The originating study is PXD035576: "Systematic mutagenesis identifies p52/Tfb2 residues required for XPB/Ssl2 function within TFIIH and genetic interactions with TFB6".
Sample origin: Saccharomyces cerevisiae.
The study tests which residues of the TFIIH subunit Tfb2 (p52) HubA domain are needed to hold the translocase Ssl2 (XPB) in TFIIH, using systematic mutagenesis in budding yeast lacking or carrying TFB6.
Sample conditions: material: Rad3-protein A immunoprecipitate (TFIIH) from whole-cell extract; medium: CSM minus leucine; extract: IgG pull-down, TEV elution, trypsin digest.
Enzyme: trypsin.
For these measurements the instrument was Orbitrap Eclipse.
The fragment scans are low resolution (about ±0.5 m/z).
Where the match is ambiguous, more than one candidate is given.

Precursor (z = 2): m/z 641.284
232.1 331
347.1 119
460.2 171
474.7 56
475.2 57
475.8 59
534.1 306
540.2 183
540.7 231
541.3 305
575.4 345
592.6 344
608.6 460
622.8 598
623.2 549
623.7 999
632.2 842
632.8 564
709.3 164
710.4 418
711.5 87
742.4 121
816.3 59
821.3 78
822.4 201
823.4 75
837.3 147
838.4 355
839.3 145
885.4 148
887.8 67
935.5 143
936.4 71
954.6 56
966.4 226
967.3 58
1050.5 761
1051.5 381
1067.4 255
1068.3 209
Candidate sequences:
  TLTEQEM(+15.99)EER (prob. 0.90)
Modified residues: oxidation on M7
Elemental formula: C50H84N14O23S
Theoretical neutral mass: 1280.5554 Da
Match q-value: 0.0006
Order taken from the database: T1-L2, E6-R10
Ion assignments:
232.1 331 none
347.1 119 none
460.2 171 none
474.7 56 y7-H2O 2+
475.2 57 none
475.8 59 none
534.1 306 y8 2+
540.2 183 none
540.7 231 none
541.3 305 none
575.4 345 none
592.6 344 none
608.6 460 none
622.8 598 none
623.2 549 none
623.7 999 none
632.2 842 p-H2O 2+
632.8 564 none
709.3 164 y5
710.4 418 none
711.5 87 none
742.4 121 none
816.3 59 none
821.3 78 a7
822.4 201 none
823.4 75 none
837.3 147 y6
838.4 355 none
839.3 145 none
885.4 148 none
887.8 67 none
935.5 143 none
936.4 71 none
954.6 56 none
966.4 226 y7
967.3 58 y7 isotope
1050.5 761 none
1051.5 381 none
1067.4 255 y8
1068.3 209 y8 isotope